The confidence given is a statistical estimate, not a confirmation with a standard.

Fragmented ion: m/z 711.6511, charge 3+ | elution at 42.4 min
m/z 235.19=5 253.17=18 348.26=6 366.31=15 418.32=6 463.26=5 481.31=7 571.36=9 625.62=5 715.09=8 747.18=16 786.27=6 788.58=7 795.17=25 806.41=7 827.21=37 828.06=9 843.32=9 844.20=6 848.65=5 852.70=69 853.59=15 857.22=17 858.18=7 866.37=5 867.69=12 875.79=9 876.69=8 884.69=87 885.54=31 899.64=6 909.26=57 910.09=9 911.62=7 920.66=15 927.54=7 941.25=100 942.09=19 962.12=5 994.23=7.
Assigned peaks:
y(11)++	625.62
y(14)++ +GSV	747.18
y(15)++ +C[+57.0215]	827.21
y(16)++ +D	884.69
y(17)++ +L	941.25
b(2)+ +DH	253.17
b(3)+ +L	366.31
b(4)+ +D	481.31
b(17)++	920.66
b(18)++ +M[+15.9949]	994.23
b(2)-H2O+	235.19
b(4)-H2O+	463.26
b(8)-H2O+	866.37
b(17)-H2O++	911.62
Candidate sequences: {"DHLDC[+57.0215]GSVASPNRETEAM[+15.9949]K": 0.90}
Modifications: carbamidomethylation on C5 and oxidation on M18
Elemental formula: C84H137N27O34S2
Calculated mass: 2131.9263 Da
Intensity explained: 47%
Bonds covered: 7 of 18
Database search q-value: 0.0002
From protein: Urocanate hydratase (hutU, Q6MJM2)
Location: 440-458
Taxon: Bdellovibrio bacteriovorus
Measured neutral mass: 2131.931 Da
Order not fixed by the main ion series: D1-H2, G6-V8, A9-A17

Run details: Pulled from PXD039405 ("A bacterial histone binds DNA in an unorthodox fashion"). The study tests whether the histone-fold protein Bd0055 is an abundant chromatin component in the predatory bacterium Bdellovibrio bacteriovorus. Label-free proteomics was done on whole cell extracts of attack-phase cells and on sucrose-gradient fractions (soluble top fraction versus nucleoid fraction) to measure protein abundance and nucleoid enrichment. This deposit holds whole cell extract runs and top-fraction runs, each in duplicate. Conditions of this sample: organism: Bdellovibrio bacteriovorus; material: cells; extract: sucrose gradient top fraction (soluble cytosolic proteins); method: LTQ Orbitrap Velos, CID, 120 min stepped gradient. Digest: trypsin. Ion dissociation was performed by CID. Fragment masses are of low resolution, good to about 0.5 m/z.